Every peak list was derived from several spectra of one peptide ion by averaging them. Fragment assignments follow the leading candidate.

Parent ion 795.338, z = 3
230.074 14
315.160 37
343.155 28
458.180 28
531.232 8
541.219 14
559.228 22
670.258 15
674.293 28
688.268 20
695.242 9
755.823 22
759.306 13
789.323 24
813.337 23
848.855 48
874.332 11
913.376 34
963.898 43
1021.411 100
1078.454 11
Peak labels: y18++ (1021.411) | y15++ (848.855) | y17++ (963.898) | a4 (315.160) | y16++ (913.376) | b4 (343.155) | y12++ (674.293) | b5 (458.180) | prec-H2O+++ (789.323) | y14++ (813.337) | b6 (559.228) | y13++ (755.823) | b7 (688.268) | b7-H2O (670.258) | b6-H2O (541.219) | b3 (230.074) | b8 (759.306) | b9 (874.332) | a6 (531.232)
Candidate: N(deam)GGIDTEADYPFTGHDGTC(cam)DLK
Confidence: 90%
Modified residues: deamidation on N1 and carbamidomethylation on C19 | Chemical formula: C100H146N26O40S | Monoisotopic mass: 2382.9910 Da | Bond coverage: 8 of 21

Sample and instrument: Species sampled: Zea mays. The experiment used CID for fragmentation.